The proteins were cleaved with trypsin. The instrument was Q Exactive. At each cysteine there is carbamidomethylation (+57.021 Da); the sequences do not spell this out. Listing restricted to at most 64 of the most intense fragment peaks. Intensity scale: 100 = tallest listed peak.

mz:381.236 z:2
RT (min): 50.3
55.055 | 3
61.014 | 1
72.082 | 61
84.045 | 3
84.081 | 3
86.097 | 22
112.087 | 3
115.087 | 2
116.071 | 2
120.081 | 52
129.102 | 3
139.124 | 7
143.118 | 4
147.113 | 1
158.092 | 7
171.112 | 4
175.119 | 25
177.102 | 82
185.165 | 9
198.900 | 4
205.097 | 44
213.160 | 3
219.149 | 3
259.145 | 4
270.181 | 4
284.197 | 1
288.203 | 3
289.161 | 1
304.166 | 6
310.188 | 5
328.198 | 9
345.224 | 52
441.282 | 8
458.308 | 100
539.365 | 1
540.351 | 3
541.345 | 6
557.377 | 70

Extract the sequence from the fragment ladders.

Neutral precursor mass: 760.457 Da, from m/z 381.236 at charge 2+.

Start at 19.018 (water plus a proton) and follow the y series from the C-terminus:
y1 175.119: +156.101 = R
y2 288.203: +113.084 = L/I
y3 345.224: +57.021 = G
y4 458.308: +113.084 = L/I
y5 557.377: +99.069 = V
Difference between MH+ and the last y ion: 204.09 = a gap that could be F + G

Take a proton (1.007) as the start and read the b series from the N-terminus:
b2 205.097: +204.090 = a gap that could be F + G
b3 304.166: +99.069 = V

That gives [204.090 Da]VLGLR; these steps do not settle the rest. Any L could be I.

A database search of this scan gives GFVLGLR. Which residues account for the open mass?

204.090 Da is GF, whose residues add up to 204.090.
The peptide's calculated mass is 760.460 Da.

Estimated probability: 99%
Matched peaks:
- 175.119: y1
- 288.203: y2
- 345.224: y3
- 458.308: y4
- 557.377: y5
- 205.097: b2
- 304.166: b3
- 158.092: y1-17
- 328.198: y3-17
- 441.282: y4-17
- 540.351: y5-17
- 177.102: a2
- 143.118: internal LG-28
- 171.112: internal LG
- 185.165: internal VL-28
- 213.160: internal VL
- 270.181: internal VLG
- 284.197: internal LGL
- 72.082: imm. V
- 86.097: imm. L/I
- 112.087: imm. R-17
- 120.081: imm. F